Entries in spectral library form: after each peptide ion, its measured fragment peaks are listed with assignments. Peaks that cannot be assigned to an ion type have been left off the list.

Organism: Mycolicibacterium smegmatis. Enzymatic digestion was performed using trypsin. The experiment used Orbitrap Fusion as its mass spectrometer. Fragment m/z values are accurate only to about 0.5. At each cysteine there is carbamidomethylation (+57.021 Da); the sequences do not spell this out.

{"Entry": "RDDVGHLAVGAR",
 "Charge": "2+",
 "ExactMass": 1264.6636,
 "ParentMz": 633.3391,
 "ions": [[1110.62, 9, "y(11) isotope"], [1109.67, 36, "y(11)"], [1091.57, 22, "b(11)"], [1063.60, 25, "a(11)"], [995.52, 9, "y(10) isotope"], [994.63, 26, "y(10)"], [964.47, 4, "b(9) isotope"], [963.56, 11, "b(9)"], [880.53, 25, "y(9) isotope"], [879.56, 81, "y(9)"], [865.38, 3, "b(8) isotope"], [864.40, 12, "b(8)"], [793.48, 13, "b(7)"], [780.43, 29, "y(8)"], [765.43, 5, "a(7)"], [723.45, 12, "y(7)"], [680.42, 9, "b(6)"], [586.41, 13, "y(6)"], [543.25, 6, "b(5)"], [510.80, 19, "b(10)^2+"], [473.35, 26, "y(5)"], [468.35, 7, "b(4)-H2O"], [456.38, 6, "y(5)-NH3"], [432.81, 72, "b(8)^2+"], [397.19, 25, "b(7)^2+"], [388.26, 15, "b(3) isotope"], [387.19, 100, "b(3)"], [385.28, 10, "y(4)-NH3"], [370.11, 11, "b(3)-NH3"], [340.68, 42, "b(6)^2+"], [303.26, 10, "y(3)"], [286.24, 15, "y(3)-NH3"], [272.19, 23, "b(2)"], [246.14, 7, "y(2)"], [229.15, 7, "y(2)-NH3"], [228.21, 5, "y(2)-H2O"], [175.21, 70, "y(1)"], [129.09, 21, "a(1)"]]}
Confidence: 0.99

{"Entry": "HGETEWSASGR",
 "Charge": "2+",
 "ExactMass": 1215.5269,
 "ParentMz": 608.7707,
 "ions": [[1080.55, 30, "y(10) isotope"], [1079.54, 100, "y(10)"], [1061.54, 9, "y(10)-H2O"], [1023.62, 13, "y(9) isotope"], [1022.57, 38, "y(9)"], [967.37, 3, "b(9)-H2O"], [894.43, 16, "y(8) isotope"], [893.43, 48, "y(8)"], [793.38, 6, "y(7) isotope"], [792.33, 20, "y(7)"], [740.45, 3, "b(6)"], [664.37, 11, "y(6) isotope"], [663.34, 32, "y(6)"], [599.83, 43, "p-H2O^2+"], [554.29, 10, "b(5)"], [536.16, 11, "b(5)-H2O"], [477.25, 23, "y(5)"], [425.10, 5, "b(4)"], [407.12, 6, "b(4)-H2O"], [390.26, 7, "y(4)"], [373.18, 5, "y(4)-NH3"], [324.10, 15, "b(3)"], [306.21, 29, "b(3)-H2O"], [296.16, 15, "a(3)"], [239.15, 12, "y(5)^2+"], [215.18, 3, "y(2)-NH3"], [195.12, 72, "b(2)"], [175.15, 10, "y(1)"], [167.01, 28, "a(2)"], [158.07, 8, "y(1)-NH3"]]}
Confidence: 0.99

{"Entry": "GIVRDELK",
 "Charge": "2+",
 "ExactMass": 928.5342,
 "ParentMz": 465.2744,
 "ions": [[784.41, 7, "b(7) isotope"], [783.48, 22, "b(7)"], [760.61, 6, "y(6) isotope"], [759.50, 20, "y(6)"], [755.46, 23, "a(7)"], [742.48, 7, "y(6)-NH3"], [741.48, 5, "y(6)-H2O"], [671.40, 24, "b(6) isotope"], [670.43, 100, "b(6)"], [660.36, 6, "y(5)"], [642.38, 52, "a(6) or y(5)-H2O"], [541.30, 27, "b(5)"], [426.30, 7, "b(4)"], [371.23, 12, "y(3)-H2O or y(6)-H2O^2+"], [260.23, 19, "y(2)"], [171.17, 10, "b(2)"], [147.14, 66, "y(1)"], [143.13, 52, "a(2)"], [130.08, 54, "y(1)-NH3"], [129.13, 54, "y(1)-H2O"]]}
Confidence: 0.99

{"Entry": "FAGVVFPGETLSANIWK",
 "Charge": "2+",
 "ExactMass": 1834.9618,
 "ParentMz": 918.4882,
 "ions": [[1362.73, 27, "y(12)"], [1216.63, 30, "y(11) isotope"], [1215.66, 90, "y(11)"], [1198.60, 9, "y(11)-NH3"], [1118.57, 11, "y(10) or b(11)"], [718.45, 19, "y(6) or b(7)"], [682.08, 11, "y(12)^2+"], [631.41, 12, "y(5)"], [608.58, 34, "y(11)^2+"], [560.37, 20, "y(4)"], [474.29, 22, "b(5)"], [446.28, 26, "y(3)"], [429.26, 23, "y(3)-NH3"], [376.07, 22, "b(4) isotope"], [375.22, 72, "b(4)"], [347.20, 100, "a(4)"], [333.27, 22, "y(2)"], [276.13, 78, "b(3)"], [219.09, 59, "b(2)"], [201.08, 15, "b(2)-H2O"], [191.07, 12, "a(2)"], [159.12, 24, "immonium W"], [147.16, 12, "y(1)"]]}
Confidence: 0.99